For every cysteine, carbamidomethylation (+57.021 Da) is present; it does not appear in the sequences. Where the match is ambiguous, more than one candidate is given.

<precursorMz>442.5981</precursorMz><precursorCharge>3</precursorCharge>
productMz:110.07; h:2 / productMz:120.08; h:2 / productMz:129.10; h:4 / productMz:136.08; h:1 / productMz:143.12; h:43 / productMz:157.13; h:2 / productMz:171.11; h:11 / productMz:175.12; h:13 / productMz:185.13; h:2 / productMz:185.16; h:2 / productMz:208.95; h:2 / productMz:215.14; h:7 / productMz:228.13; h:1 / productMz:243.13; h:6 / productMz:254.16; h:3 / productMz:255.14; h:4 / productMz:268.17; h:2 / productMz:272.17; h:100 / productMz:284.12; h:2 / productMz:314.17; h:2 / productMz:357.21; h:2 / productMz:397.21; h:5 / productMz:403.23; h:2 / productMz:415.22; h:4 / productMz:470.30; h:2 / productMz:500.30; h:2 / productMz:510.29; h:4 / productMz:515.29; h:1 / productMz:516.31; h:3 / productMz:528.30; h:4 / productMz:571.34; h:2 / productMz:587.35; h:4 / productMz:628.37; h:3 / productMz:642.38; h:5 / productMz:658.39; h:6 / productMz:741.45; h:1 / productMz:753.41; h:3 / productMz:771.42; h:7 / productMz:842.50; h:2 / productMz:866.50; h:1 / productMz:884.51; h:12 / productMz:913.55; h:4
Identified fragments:
143.12: a2
171.11: b2
175.12: y1
215.14: TL internal
243.13: IE internal
254.16: y2-H2O
255.14: y2-NH3
272.17: y2
314.17: IEA internal
357.21: IKD internal
415.22: IEAT internal
470.30: b9++
515.29: y4
628.37: y5
741.45: y6
842.50: y7
913.55: y8
Suggested sequence: AVIEATLIKDPR, 0.99
Mods: none | Molecular formula: C59H104N16O18 | Mass error: +0.8 ppm | Explained intensity: 72% | Cleavages seen: 9 of 11 | Protein match: non-specific serine/threonine protein kinase (RAM_00260, A0A9R0NQ36) | Taxon: Amycolatopsis mediterranei

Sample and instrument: Organism of origin: Amycolatopsis mediterranei S699. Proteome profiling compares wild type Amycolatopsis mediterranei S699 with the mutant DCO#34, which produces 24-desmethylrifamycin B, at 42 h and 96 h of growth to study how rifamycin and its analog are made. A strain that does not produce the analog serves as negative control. Sample conditions: material: cells. Proteins were proteolysed with trypsin. Instrument used: Q Exactive.